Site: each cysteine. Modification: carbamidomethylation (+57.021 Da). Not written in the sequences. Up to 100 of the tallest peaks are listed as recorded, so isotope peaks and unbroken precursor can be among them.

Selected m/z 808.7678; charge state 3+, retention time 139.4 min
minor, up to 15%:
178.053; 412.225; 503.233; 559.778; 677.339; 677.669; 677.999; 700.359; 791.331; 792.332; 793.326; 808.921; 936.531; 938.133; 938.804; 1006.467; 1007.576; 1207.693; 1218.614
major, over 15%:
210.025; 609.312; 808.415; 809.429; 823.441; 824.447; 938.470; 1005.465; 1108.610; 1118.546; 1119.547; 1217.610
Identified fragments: 823.44: y8, 1118.55: b10, 1005.47: b9, 1217.61: b11, 1108.61: y11, 824.45: y8 iso1, 1119.55: b10 iso1, 609.31: b11++, 1218.61: b11 iso1, 1006.47: b9 iso1, 412.23: y8++, 559.78: b10++, 700.36: b13-H2O++, 936.53: y9, 503.23: b9++
Best candidate: AVYRVEDGDIVVTALPHQVSGAK, 0.90
Elemental formula: C107H174N30O34
Precursor mass error: +0.3 ppm
Share of listed intensity explained: 60%
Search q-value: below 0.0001
Stretches of unproven order: A1-D9, T13-A14, P16-K23

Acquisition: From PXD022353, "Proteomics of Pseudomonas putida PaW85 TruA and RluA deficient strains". This one is from Pseudomonas putida KT2440. Experimental condition: strain: PaW85 (KT2440 isogenic); material: whole cells; genotype: wild type; medium: M9 glucose + casamino acids; time: mid-log phase. The digestion used trypsin. Instrument: LTQ Orbitrap XL.